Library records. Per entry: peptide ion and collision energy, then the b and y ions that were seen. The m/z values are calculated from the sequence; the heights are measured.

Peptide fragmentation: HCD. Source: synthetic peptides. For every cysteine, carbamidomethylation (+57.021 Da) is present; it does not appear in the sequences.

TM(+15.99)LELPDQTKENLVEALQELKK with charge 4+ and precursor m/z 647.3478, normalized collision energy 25
147.113 = 350 "y1"
249.090 = 3191 "b2"
362.174 = 1001 "b3"
415.261 = 331 "y7++"
479.782 = 332 "y8++"
491.217 = 502 "b4"
529.316 = 230 "y9++"
587.295 = 114 "b10++"
591.004 = 382 "y15+++"
604.301 = 521 "b5"
645.393 = 370 "y5"
661.697 = 2632 "y17+++"
699.391 = 2676 "y18+++"
707.401 = 171 "y12++"
708.837 = 555 "b12++"
742.406 = 2861 "y19+++"
758.477 = 281 "y6"
765.379 = 670 "b13++"
771.448 = 191 "y13++"
780.100 = 9999 "y20+++"
829.112 = 373 "y21+++"
886.002 = 235 "y15++"
914.953 = 194 "b16++"
943.515 = 144 "y16++"
958.557 = 846 "y8"
992.042 = 1155 "y17++"
1048.583 = 189 "y18++"

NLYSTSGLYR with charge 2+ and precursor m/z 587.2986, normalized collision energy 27
175.119 = 321 "y1"
228.134 = 4231 "b2"
338.182 = 330 "y2"
348.687 = 28 "y6++"
391.198 = 2761 "b3"
392.203 = 403 "y7++"
451.266 = 112 "y3"
473.735 = 483 "y8++"
478.230 = 363 "b4"
508.288 = 896 "y4"
530.277 = 121 "y9++"
579.277 = 229 "b5"
595.320 = 2110 "y5"
666.309 = 18 "b6"
696.367 = 2654 "y6"
783.400 = 7411 "y7"
946.463 = 9999 "y8"
1059.547 = 65 "y9"

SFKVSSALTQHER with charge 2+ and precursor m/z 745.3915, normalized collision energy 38
175.119 = 3571 "y1"
235.108 = 717 "b2"
363.203 = 792 "b3"
441.220 = 868 "y3"
462.271 = 2032 "b4"
670.327 = 1686 "y5"
783.411 = 1644 "y6"
941.480 = 2378 "y8"
1028.512 = 9999 "y9"
1127.580 = 5444 "y10"

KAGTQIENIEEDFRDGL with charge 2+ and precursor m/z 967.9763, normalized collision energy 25
200.139 = 804 "b2"
358.208 = 579 "b4"
460.251 = 702 "y4"
486.267 = 851 "b5"
599.351 = 1991 "b6"
607.320 = 9999 "y5"
722.347 = 1297 "y6"
728.394 = 1745 "b7"
816.405 = 1256 "b14++"
842.437 = 727 "b8"
851.389 = 1354 "y7"
868.410 = 522 "y15++"
873.918 = 4765 "b15++"
902.429 = 589 "b16++"
903.929 = 1822 "y16++"
955.521 = 1877 "b9"
980.432 = 2712 "y8"
1084.563 = 986 "b10"
1093.516 = 976 "y9"
1207.559 = 1529 "y10"
1213.606 = 582 "b11"
1328.633 = 3296 "b12"
1336.602 = 1543 "y11"
1449.686 = 472 "y12"

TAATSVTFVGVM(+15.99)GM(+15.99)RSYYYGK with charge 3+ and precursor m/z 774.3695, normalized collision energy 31
147.113 = 1362 "y1"
173.092 = 9999 "b2"
204.134 = 3056 "y2"
244.129 = 4028 "b3"
345.177 = 1222 "b4"
367.198 = 3222 "y3"
432.209 = 347 "b5"
530.261 = 1206 "y4"
531.277 = 521 "b6"
693.324 = 518 "y5"
722.323 = 1943 "y12++"
771.858 = 1517 "y13++"
845.392 = 1420 "y14++"
895.916 = 3635 "y15++"
896.424 = 4826 "b17++"
945.450 = 1429 "y16++"
988.966 = 1621 "y17++"
1039.490 = 2201 "y18++"
1075.008 = 1106 "y19++"
1110.527 = 507 "y20++"
1443.640 = 810 "y12"
1542.708 = 439 "y13"

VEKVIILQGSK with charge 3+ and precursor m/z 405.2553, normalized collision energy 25
147.113 = 679 "y1"
210.116 = 307 "y4++"
228.644 = 21 "b4++"
229.118 = 782 "b2"
234.145 = 500 "y2"
266.658 = 1311 "y5++"
285.186 = 466 "b5++"
291.166 = 3828 "y3"
323.200 = 422 "y6++"
341.729 = 552 "b6++"
357.213 = 1133 "b3"
379.742 = 51 "y7++"
398.271 = 250 "b7++"
419.225 = 4721 "y4"
456.282 = 1836 "b4"
462.300 = 73 "b8++"
490.811 = 23 "b9++"
493.324 = 1542 "y9++"
532.309 = 9999 "y5"
557.845 = 1920 "y10++"
569.366 = 5200 "b5"
645.393 = 3054 "y6"
682.450 = 4189 "b6"
758.477 = 1321 "y7"
795.534 = 437 "b7"
857.545 = 1213 "y8"

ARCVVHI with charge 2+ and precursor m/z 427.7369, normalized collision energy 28
132.102 = 506 "y1"
228.146 = 234 "b2"
244.126 = 91 "b4++"
269.161 = 2842 "y2"
362.190 = 2395 "b6++"
368.229 = 209 "y3"
388.176 = 316 "b3"
467.298 = 51 "y4"
487.245 = 2207 "b4"
586.313 = 9999 "b5"
627.328 = 233 "y5"
723.372 = 1514 "b6"

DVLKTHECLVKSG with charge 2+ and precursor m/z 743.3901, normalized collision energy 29
215.103 = 7387 "b2"
291.166 = 9999 "y3"
328.187 = 2080 "b3"
390.235 = 2213 "y4"
492.234 = 2328 "b8++"
548.776 = 4213 "b9++"
598.311 = 3769 "b10++"
636.342 = 7328 "y11++"
662.358 = 4133 "b11++"
663.349 = 4209 "y6"
685.877 = 2459 "y12++"
705.874 = 5810 "b12++"
1030.499 = 4702 "y9"
1096.546 = 2605 "b9"
1158.594 = 2741 "y10"
1195.614 = 7699 "b10"